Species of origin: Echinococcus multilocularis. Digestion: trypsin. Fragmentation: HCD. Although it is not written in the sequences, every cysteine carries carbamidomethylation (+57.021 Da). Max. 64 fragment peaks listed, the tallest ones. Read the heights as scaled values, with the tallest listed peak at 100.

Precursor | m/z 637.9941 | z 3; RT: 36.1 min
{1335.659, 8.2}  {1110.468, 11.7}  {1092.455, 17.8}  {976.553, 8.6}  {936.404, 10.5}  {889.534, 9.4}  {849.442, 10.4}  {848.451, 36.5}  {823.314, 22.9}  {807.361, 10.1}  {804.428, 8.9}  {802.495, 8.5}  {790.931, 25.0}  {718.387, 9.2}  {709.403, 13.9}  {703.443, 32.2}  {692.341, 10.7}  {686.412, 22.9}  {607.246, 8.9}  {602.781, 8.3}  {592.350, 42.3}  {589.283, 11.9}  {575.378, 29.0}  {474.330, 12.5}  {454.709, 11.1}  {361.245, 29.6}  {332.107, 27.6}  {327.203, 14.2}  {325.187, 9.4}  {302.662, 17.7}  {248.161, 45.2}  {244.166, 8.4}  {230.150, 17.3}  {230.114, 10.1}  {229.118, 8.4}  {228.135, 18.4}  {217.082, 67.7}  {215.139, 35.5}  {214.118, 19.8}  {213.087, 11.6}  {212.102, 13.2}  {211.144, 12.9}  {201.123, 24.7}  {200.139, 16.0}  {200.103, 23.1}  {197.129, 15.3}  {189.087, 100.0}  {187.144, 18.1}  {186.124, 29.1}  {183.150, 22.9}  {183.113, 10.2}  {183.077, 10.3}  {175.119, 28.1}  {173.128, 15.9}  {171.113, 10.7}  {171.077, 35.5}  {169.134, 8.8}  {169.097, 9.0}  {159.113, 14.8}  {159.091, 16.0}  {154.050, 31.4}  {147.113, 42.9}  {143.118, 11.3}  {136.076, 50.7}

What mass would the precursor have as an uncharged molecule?
By the relation M = (m/z − 1.00728) × 3, M is 1910.960 Da.

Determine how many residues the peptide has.
17 residues.

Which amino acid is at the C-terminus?
K, lysine.

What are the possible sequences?
SEDYGRDLSSVQTLLTK
Match confidence: near certain

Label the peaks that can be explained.
mz,ion
189.087,a2
217.082,b2
136.076,imm(Y)
248.161,y2
147.113,y1
848.451,y15^2+
215.139,int TL
703.443,y6
361.245,y3
575.378,y5
332.107,b3
790.931,y14^2+
201.123,int LS
686.412,y6-17
823.314,b7
228.135,int VQ
187.144,int TL-28
1092.455,b10-18
230.150,y2-18
200.139,int VQ-28
173.128,int LS-28
197.129,int TL-18
709.403,y13^2+
212.102,int QT-18
474.330,y4
1110.468,b10
936.404,b8
183.113,int LS-18
230.114,int QT
889.534,y8
976.553,y9
802.495,y7
229.118,int DL

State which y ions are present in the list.
y1, y2, y3, y4, y5, y6, y7, y8, y9, y13, y14 and y15.

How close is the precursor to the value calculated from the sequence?
Using the theoretical m/z of 637.9935, one obtains an error of +1.0 ppm.

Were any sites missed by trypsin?
After R6; 1 in total.